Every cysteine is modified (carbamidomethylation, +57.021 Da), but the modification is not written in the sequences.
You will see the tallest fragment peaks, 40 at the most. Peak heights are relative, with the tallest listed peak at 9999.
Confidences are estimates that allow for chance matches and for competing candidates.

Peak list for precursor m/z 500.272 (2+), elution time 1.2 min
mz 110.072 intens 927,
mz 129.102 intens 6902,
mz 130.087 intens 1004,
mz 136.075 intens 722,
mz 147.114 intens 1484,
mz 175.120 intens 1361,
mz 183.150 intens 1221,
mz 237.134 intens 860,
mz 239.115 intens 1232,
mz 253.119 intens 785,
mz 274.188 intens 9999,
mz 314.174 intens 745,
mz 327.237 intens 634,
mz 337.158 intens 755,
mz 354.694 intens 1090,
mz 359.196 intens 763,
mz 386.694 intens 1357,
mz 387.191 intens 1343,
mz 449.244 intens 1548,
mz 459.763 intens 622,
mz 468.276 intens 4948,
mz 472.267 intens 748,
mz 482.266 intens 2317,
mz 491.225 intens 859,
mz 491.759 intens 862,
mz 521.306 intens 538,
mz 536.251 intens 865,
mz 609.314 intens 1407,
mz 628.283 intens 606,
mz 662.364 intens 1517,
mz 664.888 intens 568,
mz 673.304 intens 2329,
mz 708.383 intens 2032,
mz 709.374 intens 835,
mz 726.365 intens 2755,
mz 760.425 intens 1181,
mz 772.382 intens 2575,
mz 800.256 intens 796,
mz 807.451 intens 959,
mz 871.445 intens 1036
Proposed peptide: KVVHM[Oxidation]DVR
Reliability: near certain, 99%
Modifications: oxidation on M5; Chemical formula: C42H74N14O12S; Calculated monoisotopic mass: 998.5331 Da; Share of listed intensity explained: 57%; Bonds covered: 6 of 7
Annotated peaks: y1 175.120, y2 274.188, y4 536.251, y5 673.304, y5 2+ 337.158, y6 772.382, y6 2+ 386.694, y7 871.445, b3 327.237, b6 726.365, y5-CH4SO 609.314, y6-CH4SO 708.383, y6-CH4SO 2+ 354.694, y7-CH4SO 807.451, b6-CH4SO 662.364, precursor-CH4SO 2+ 468.276, precursor-NH3 2+ 491.759, imm H 110.072

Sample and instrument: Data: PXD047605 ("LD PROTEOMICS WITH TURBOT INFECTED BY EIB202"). Sample source (organism): Scophthalmus maximus. Recorded for this sample: material: liver lipid droplets; time: 48 hours post-injection; treatment: PBS injection (control). For digestion, trypsin was used. For these measurements the instrument was Q Exactive HF and fragmentation was done by HCD.